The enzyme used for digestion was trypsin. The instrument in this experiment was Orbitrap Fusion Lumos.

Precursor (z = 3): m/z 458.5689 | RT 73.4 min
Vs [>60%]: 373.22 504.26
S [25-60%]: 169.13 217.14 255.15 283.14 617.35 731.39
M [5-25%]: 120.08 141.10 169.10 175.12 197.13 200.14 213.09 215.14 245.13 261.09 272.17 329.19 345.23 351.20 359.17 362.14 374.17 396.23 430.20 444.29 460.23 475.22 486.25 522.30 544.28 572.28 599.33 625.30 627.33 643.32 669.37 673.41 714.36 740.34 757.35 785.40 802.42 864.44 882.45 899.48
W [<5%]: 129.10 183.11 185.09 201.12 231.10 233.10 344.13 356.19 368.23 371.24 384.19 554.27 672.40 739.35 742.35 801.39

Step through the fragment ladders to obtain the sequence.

A precursor at m/z 458.5689 with charge 3+ means a neutral mass of 1372.685 Da.

y series, read from the C-terminus, beginning at water plus a proton (19.018):
y1 175.12: +156.10 = R
y2 272.17: +97.05 = P
y3 373.22: +101.05 = T
y4 504.26: +131.04 = M
y5 617.35: +113.09 = L/I
y6 731.39: +114.04 = N
y7 802.42: +71.03 = A
y8 899.48: +97.06 = P
Gap between the last y ion and the whole peptide (MH+): 474.21 = a stretch that the mass alone does not identify

For the b series, read from the N-terminus and start from a proton (1.007):
b2 245.13: +244.12 = possibly F + P, or L/I + M
b3 374.17: +129.04 = E
b4 475.22: +101.05 = T
b5 572.28: +97.06 = P
b6 643.32: +71.04 = A
b7 757.35: +114.03 = N

So far the sequence reads (244.12 Da)ETPANLMTPR, with masses in place of the unread parts. L is written for L/I.

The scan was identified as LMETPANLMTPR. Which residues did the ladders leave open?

Gap 244.12 -> LM (244.125)
Total: 1372.684 Da calculated, 1372.685 Da from the precursor.

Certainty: 0.99
Fragment matches:
| m/z | ion |
|---|---|
| 175.12 | y1 |
| 272.17 | y2 |
| 373.22 | y3 |
| 504.26 | y4 |
| 617.35 | y5 |
| 731.39 | y6 |
| 802.42 | y7 |
| 899.48 | y8 |
| 245.13 | b2 |
| 374.17 | b3 |
| 475.22 | b4 |
| 572.28 | b5 |
| 643.32 | b6 |
| 757.35 | b7 |
| 255.15 | y2-NH3 |
| 356.19 | y3-NH3 |
| 486.25 | y4-H2O |
| 599.33 | y5-H2O |
| 714.36 | y6-NH3 |
| 785.40 | y7-NH3 |
| 882.45 | y8-NH3 |
| 554.27 | b5-H2O |
| 625.30 | b6-H2O |
| 739.35 | b7-H2O |
| 740.34 | b7-NH3 |
| 217.14 | a2 |
| 544.28 | a5 |
| 141.10 | internal PA-CO |
| 169.10 | internal PA |
| 213.09 | internal ET-H2O |
| 231.10 | internal ET |
| 233.10 | internal MT |
| 261.09 | internal ME |
| 283.14 | internal PAN |
| 344.13 | internal MET-H2O |
| 359.17 | internal NLM |
| 362.14 | internal MET |
| 384.19 | internal TPAN |
| 396.23 | internal PANL |